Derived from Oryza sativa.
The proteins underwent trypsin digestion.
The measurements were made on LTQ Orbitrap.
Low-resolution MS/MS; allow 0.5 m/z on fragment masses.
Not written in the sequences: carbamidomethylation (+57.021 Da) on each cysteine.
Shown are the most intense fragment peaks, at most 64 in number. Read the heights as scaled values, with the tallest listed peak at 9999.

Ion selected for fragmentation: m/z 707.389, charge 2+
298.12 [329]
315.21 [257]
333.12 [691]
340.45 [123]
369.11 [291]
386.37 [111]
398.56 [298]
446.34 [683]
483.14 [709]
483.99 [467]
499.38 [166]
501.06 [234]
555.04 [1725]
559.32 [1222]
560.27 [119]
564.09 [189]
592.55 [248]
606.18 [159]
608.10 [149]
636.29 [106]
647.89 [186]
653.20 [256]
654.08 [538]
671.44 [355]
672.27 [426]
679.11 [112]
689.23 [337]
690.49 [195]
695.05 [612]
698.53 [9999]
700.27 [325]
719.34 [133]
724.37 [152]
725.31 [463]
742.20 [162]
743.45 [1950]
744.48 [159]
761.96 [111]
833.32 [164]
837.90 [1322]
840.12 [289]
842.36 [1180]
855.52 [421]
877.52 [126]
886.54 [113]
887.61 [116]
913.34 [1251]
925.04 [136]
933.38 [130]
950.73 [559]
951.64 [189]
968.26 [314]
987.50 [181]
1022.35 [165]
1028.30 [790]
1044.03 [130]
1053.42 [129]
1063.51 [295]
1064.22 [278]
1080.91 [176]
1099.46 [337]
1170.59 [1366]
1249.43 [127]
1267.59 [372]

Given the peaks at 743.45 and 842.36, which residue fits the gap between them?
The residue mass of valine (V) is 99.07, which matches the gap of 98.91.

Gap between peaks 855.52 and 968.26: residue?
A gap of 112.74 fits leucine or isoleucine (L/I), residue mass 113.08.

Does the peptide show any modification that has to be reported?
Nope.

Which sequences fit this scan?
1. QDAADAVALLLWK, probability 99%

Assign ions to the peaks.
- y2, 333.12
- y3, 446.34
- y4, 559.32
- y5, 672.27
- y6, 743.45
- y7, 842.36
- y8, 913.34
- y10, 1099.46
- y11, 1170.59
- b5, 501.06
- b7, 671.44
- b9, 855.52
- b10, 968.26
- b3-NH3, 298.12
- b4-NH3, 369.11
- b5-H2O, 483.14
- b6-NH3, 555.04
- b7-H2O, 653.20
- b7-NH3, 654.08
- b11-H2O, 1063.51
- precursor-H2O²⁺, 698.53
- y4 13C, 560.27
- y6 13C, 744.48

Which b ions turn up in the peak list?
b5, b7, b9 and b10.

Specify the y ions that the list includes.
y2, y3, y4, y5, y6, y7, y8, y10 and y11.

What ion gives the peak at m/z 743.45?
The annotation at m/z 743.45 is y6, which stands for the last 6 residues (ALLLWK), charge 1+.